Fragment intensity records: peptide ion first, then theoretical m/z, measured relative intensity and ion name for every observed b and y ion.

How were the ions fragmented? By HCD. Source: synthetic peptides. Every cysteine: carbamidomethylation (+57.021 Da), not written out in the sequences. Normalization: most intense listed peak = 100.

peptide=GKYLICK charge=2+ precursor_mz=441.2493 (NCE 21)
147.113 9 y(1)
186.124 80 b(2)
307.143 23 y(2)
348.691 2 y(5)^2
349.187 15 b(3)
412.739 9 y(6)^2
420.228 22 y(3)
462.271 11 b(4)
533.312 31 y(4)
575.355 6 b(5)
696.375 100 y(5)
735.386 4 b(6)

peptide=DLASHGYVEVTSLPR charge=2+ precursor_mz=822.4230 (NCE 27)
175.119 18 y(1)
229.118 22 b(2)
272.172 23 y(2)
300.155 19 b(3)
387.187 8 b(4)
524.246 32 b(5)
573.336 24 y(5)
581.268 23 b(6)
629.333 100 y(11)^2
672.404 22 y(6)
672.849 73 y(12)^2
708.367 49 y(13)^2
744.331 23 b(7)
764.910 56 y(14)^2
801.446 38 y(7)
843.400 19 b(8)
900.515 36 y(8)
972.442 12 b(9)
1063.578 34 y(9)
1071.510 9 b(10)
1120.600 98 y(10)
1257.659 17 y(11)
1344.691 8 y(12)

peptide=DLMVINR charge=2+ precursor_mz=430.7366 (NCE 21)
175.119 3 y(1)
229.118 57 b(2)
289.162 8 y(2)
316.681 19 y(5)^2
360.159 26 b(3)
373.223 1 y(6)^2
402.246 51 y(3)
459.227 7 b(4)
501.314 71 y(4)
632.355 100 y(5)

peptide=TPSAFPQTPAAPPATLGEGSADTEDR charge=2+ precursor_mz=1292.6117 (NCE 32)
175.119 12 y(1)
199.108 9 b(2)
286.140 5 b(3)
290.146 6 y(2)
357.177 33 b(4)
419.188 4 y(3)
504.245 45 b(5)
520.236 30 y(4)
601.298 4 b(6)
635.263 4 y(5)
706.300 4 y(6)
729.357 12 b(7)
758.350 31 y(15)^2
793.332 3 y(7)
793.868 2 y(16)^2
830.404 18 b(8)
850.354 19 y(8)
877.913 7 y(18)^2
928.437 3 y(19)^2
979.396 3 y(9)
998.494 5 b(10)
1036.418 17 y(10)
1040.993 15 y(21)^2
1069.531 18 b(11)
1114.527 4 y(22)^2
1149.502 6 y(11)
1250.550 8 y(12)
1321.587 4 y(13)
1418.639 11 y(14)
1515.692 100 y(15)
1586.729 11 y(16)
1657.766 4 y(17)
1754.819 48 y(18)
1855.867 7 y(19)
1983.925 1 y(20)

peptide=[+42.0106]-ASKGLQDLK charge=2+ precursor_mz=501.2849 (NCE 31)
147.113 45 y(1)
201.087 4 b(2)
260.197 100 y(2)
329.182 4 b(3)
375.224 10 y(3)
386.203 6 b(4)
401.245 14 y(7)^2
444.761 32 y(8)^2
499.287 10 b(5)
503.282 8 y(4)
616.366 7 y(5)
627.346 3 b(6)
673.388 65 y(6)
742.373 38 b(7)
801.483 8 y(7)
855.457 2 b(8)
888.515 7 y(8)

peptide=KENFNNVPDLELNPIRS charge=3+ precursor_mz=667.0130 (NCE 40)
106.050 5 y(1)
236.648 10 y(4)^2
258.145 5 b(2)
262.151 15 y(2)
293.669 2 y(5)^2
317.153 3 b(5)^2
372.188 13 b(3)
374.175 9 b(6)^2
375.235 8 y(3)
423.709 2 b(7)^2
472.288 100 y(4)
519.256 13 b(4)
577.314 2 y(10)^2
586.331 70 y(5)
633.299 17 b(5)
699.415 63 y(6)
747.342 43 b(6)
828.457 35 y(7)
846.410 23 b(7)
941.541 37 y(8)
1056.568 22 y(9)
1058.490 14 b(9)
1153.621 56 y(10)
1300.617 2 b(11)

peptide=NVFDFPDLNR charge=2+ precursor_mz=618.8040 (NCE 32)
175.119 5 y(1)
214.119 32 b(2)
289.162 3 y(2)
307.666 4 y(5)^2
361.187 7 b(3)
381.201 4 y(6)^2
402.246 23 y(3)
476.214 4 b(4)
517.273 5 y(4)
614.326 58 y(5)
761.394 65 y(6)
876.421 40 y(7)
1023.489 100 y(8)

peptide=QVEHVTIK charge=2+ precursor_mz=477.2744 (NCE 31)
147.113 100 y(1)
228.134 11 b(2)
260.197 25 y(2)
299.190 24 y(5)^2
357.177 2 b(3)
361.245 48 y(3)
363.711 6 y(6)^2
413.245 6 y(7)^2
460.313 32 y(4)
494.236 6 b(4)
593.304 6 b(5)
597.372 33 y(5)
694.352 3 b(6)
726.414 67 y(6)
807.436 3 b(7)
825.483 11 y(7)

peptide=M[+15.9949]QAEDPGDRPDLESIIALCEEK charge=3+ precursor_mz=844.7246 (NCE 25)
147.113 3 y(1)
276.101 32 b(2)
347.138 18 b(3)
476.181 10 b(4)
565.229 6 y(4)
591.208 21 b(5)
614.749 3 b(11)^2
678.313 7 y(5)
735.812 6 b(13)^2
749.350 13 y(6)
779.328 4 b(14)^2
835.870 6 b(15)^2
836.932 6 y(14)^2
862.434 14 y(7)
892.412 4 b(16)^2
894.446 1 y(15)^2
922.957 1 y(16)^2
927.931 3 b(17)^2
971.483 100 y(17)^2
975.518 3 y(8)
1028.996 21 y(18)^2
1062.550 7 y(9)
1093.518 30 y(19)^2
1129.036 58 y(20)^2
1191.593 3 y(10)
1193.066 6 y(21)^2
1304.677 3 y(11)

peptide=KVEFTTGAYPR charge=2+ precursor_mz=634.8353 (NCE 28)
175.119 2 y(1)
228.171 14 b(2)
272.172 8 y(2)
357.213 12 b(3)
435.235 6 y(3)
456.732 6 y(8)^2
504.282 6 b(4)
506.272 3 y(4)
563.294 14 y(5)
605.329 3 b(5)
664.341 22 y(6)
706.377 2 b(6)
765.389 31 y(7)
834.436 2 b(8)
912.457 44 y(8)
997.499 6 b(9)
1041.500 100 y(9)
1140.568 43 y(10)

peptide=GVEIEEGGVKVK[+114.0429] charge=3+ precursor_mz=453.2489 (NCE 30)
157.097 100 b(2)
261.156 40 y(1)
286.140 39 b(3)
294.197 9 y(4)^2
322.708 18 y(5)^2
351.219 7 y(6)^2
360.224 33 y(2)
488.319 56 y(3)
587.388 23 y(4)
644.409 48 y(5)
701.430 89 y(6)
830.473 63 y(7)
959.516 61 y(8)

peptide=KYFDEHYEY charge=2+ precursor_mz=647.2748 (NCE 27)
182.081 12 y(1)
292.166 10 b(2)
311.124 7 y(2)
410.685 31 b(6)^2
439.234 4 b(3)
474.187 6 y(3)
492.217 25 b(7)^2
554.261 15 b(4)
556.738 100 b(8)^2
611.246 12 y(4)
683.304 7 b(5)
740.289 9 y(5)
820.362 39 b(6)
855.316 16 y(6)
983.426 18 b(7)
1002.384 25 y(7)
1112.468 4 b(8)
1165.447 25 y(8)